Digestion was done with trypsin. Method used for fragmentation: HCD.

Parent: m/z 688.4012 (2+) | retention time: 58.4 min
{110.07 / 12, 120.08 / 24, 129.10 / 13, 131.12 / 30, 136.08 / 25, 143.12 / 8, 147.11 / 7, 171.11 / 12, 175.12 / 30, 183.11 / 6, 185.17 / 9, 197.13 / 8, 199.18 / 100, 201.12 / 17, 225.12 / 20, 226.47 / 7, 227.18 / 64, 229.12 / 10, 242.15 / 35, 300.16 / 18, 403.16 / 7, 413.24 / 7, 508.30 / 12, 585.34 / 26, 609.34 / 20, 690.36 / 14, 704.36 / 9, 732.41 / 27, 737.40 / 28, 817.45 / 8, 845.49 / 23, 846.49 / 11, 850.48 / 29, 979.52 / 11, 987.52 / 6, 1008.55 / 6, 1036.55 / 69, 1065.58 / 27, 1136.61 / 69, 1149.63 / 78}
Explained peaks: 120.08 = F immonium | 143.12 = int(LG-CO) | 171.11 = int(LG) | 175.12 = y1 | 199.18 = a2 | 227.18 = b2 | 300.16 = int(LGE) | 413.24 = int(ILGE) | 508.30 = y4 | 609.34 = y5 | 737.40 = y6 | 850.48 = y7 | 979.52 = y8 | 1036.55 = y9 | 1149.63 = y10
Call: IILGELQTSFVR (high, 99%)
Mods: none
Molecular formula: C63H106N16O18
Monoisotopic mass: 1374.7871 Da
Error: +0.5 ppm
Cleavages seen: 8 of 11
Apparently also in the isolation window: LQAGYLFPEIAR, charge 2, m/z 689.38; its peaks: 242.15 = b2 | 585.34 = y5 | 732.41 = y6 | 845.49 = y7 | 1008.55 = y8 | 1065.58 = y9 | 1136.61 = y10